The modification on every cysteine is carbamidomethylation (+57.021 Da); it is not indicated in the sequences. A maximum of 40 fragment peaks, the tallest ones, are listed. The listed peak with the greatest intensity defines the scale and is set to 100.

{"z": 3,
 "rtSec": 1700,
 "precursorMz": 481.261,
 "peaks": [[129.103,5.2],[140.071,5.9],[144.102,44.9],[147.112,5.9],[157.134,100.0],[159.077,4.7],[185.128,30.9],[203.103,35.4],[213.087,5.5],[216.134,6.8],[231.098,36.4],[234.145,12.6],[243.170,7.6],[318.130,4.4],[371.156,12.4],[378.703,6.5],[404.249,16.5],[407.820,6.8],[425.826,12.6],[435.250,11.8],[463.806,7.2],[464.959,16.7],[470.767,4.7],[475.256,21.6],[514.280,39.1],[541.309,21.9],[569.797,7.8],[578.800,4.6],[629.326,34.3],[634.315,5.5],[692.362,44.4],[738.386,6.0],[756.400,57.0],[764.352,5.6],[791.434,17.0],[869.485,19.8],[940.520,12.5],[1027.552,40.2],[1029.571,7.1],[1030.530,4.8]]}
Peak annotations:
m/z 157.134: a2
m/z 756.400: y7
m/z 1027.552: y10
m/z 514.280: y10^2
m/z 231.098: internal TE
m/z 203.103: internal TE-28
m/z 629.326: y12^2
m/z 185.128: b2
m/z 541.309: y5
m/z 475.256: precursor-18^3
m/z 869.485: y8
m/z 404.249: y4
m/z 234.145: y2
m/z 940.520: y9
m/z 435.250: y8^2
m/z 569.797: y11-18^2
m/z 216.134: y2-18
m/z 378.703: y7^2
m/z 738.386: y7-18
m/z 147.112: y1
m/z 213.087: internal TE-18
m/z 129.103: y1-18
m/z 470.767: y9^2
m/z 159.077: internal SA
m/z 578.800: y11^2
m/z 318.130: internal TES
Peptide candidates:
1. ALTESALSQHGLSK: high
PTMs: none | Molecular formula: C61H104N18O22 | Share of listed intensity explained: 74% | From protein: Hyccin (HYCC1, Q9BYI3) | Residues: 146-159 | Species: Homo sapiens | Residues whose order the peaks leave open: A1-L2, S8-Q9, G11-L12

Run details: Species of origin: Homo sapiens. Note that fragmentation was by HCD.